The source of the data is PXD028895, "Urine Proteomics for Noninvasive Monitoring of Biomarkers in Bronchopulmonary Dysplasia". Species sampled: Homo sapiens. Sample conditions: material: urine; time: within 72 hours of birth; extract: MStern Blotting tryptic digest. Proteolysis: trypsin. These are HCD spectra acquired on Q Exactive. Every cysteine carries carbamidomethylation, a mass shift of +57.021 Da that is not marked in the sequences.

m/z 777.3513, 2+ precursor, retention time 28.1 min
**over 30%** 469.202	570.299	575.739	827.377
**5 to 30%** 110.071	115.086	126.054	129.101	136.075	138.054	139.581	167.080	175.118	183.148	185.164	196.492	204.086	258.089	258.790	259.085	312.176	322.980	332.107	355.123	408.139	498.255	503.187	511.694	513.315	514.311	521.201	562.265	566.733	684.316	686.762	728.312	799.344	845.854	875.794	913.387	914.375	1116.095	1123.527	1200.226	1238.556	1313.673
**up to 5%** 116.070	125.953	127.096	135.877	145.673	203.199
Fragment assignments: immonium H 110.071; y1 175.118; y2 312.176; int SED 332.107; y3 498.255; y9^2+ 562.265; y5 684.316; y6 799.344; y7 913.387; y9 1123.527; y10 1238.556
Putative peptide: VSEDPINDGEWHR
Match confidence: very strong, 99%
Chemical formula: C66H96N20O24
Theoretical neutral mass: 1552.6906 Da
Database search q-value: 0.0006
Protein: Basement membrane-specific heparan sulfate proteoglycan core protein (HSPG2, P98160)
Protein's organism: Homo sapiens
Observed mass: 1552.688 Da
Termini: one end was not made by the enzyme
Residues whose order the peaks leave open: V1-E3, P5-I6, G9-E10